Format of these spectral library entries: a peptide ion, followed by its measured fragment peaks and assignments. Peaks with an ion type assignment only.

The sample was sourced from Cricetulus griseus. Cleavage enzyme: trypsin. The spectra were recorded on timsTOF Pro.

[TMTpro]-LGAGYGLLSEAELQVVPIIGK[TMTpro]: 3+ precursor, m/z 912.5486
136.0770 31 immonium Y
401.2020 4 int(LSEA)
451.3260 6 y1
508.3420 14 y2
546.3610 4 b3
621.4240 18 y3
766.4420 7 b5
823.4620 18 b6
831.5590 100 y5
930.6280 12 y6
936.5480 25 b7
1029.6970 4 y7
1049.6310 47 b8
1118.6520 10 b9-H2O
1136.6560 13 b9
1247.7100 25 b10-H2O
1265.7260 8 b10
1336.7540 34 b11
Assignment confidence: 99%

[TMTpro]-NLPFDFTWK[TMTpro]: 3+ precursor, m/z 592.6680
120.0820 100 immonium F
121.0870 3 immonium F iso1
159.0930 53 immonium W
305.2150 3 cleaved tag
360.1550 9 int(PFD)
391.2610 6 a1
419.2570 48 b1
451.3200 31 y1
504.3440 21 a2
532.3410 67 b2
637.3980 33 y2
738.4460 9 y3
748.4680 4 a4
776.4630 5 b4
874.4610 3 b5-NH3
891.4880 31 b5
Assignment confidence: 99%

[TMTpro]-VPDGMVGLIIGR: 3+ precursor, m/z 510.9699
104.0550 8 immonium M
158.0930 43 y1-NH3
215.1120 10 y2-NH3
270.1080 6 int(PDG)
305.2150 13 cleaved tag
328.1970 6 y3-NH3
345.2260 31 y3
376.2870 29 a1
404.2820 85 b1
458.3060 19 y4
571.3950 14 y5
616.3580 33 b3
628.4100 100 y6
673.3810 87 b4
727.4810 35 y7
804.4190 13 b5
Assignment confidence: 99%

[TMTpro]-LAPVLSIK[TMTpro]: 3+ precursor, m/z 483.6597
305.2160 10 cleaved tag
390.3060 19 a1
418.2990 47 b1
451.3200 18 y1
461.3400 7 a2
489.3350 100 b2
564.3980 4 y2
586.3880 6 b3
651.4320 8 y3
657.4580 14 a4
685.4550 26 b4
764.5230 2 y4
Assignment confidence: 99%